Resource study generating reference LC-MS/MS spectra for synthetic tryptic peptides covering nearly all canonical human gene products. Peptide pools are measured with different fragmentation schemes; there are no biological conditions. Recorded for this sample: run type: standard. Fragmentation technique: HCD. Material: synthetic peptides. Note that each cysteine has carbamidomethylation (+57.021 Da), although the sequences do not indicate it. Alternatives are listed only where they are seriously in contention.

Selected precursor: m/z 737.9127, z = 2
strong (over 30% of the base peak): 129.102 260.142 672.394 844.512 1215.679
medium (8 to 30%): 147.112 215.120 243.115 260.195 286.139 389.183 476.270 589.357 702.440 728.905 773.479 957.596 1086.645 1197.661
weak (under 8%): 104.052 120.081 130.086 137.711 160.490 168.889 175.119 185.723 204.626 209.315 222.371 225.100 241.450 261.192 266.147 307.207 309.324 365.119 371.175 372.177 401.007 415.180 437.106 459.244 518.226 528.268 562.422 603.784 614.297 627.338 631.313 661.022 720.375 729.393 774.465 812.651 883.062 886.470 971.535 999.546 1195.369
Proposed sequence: MKEELAALISELK
Probability: 0.99
Close rivals: n/a
Mass error: -0.3 ppm | Intensity explained: 76% | Backbone bonds with an ion: 11 of 12 | Measured neutral mass: 1473.811 Da
Matched peaks: 104.05 immonium M | 129.10 y1-H2O | 130.09 y1-NH3 | 147.11 y1 | 243.12 b2-NH3 | 260.14 b2 | 260.20 y2 | 371.18 b3-H2O | 372.18 internal EEL | 389.18 b3 | 459.24 y4-NH3 | 476.27 y4 | 518.23 b4 | 589.36 y5 | 631.31 b5 | 672.39 y12(2+) | 702.44 y6 | 728.91 precursor-H2O(2+) | 729.39 precursor-NH3(2+) | 773.48 y7 | 844.51 y8 | 886.47 b8 | 957.60 y9 | 999.55 b9 | 1086.65 y10 | 1197.66 y11-H2O | 1215.68 y11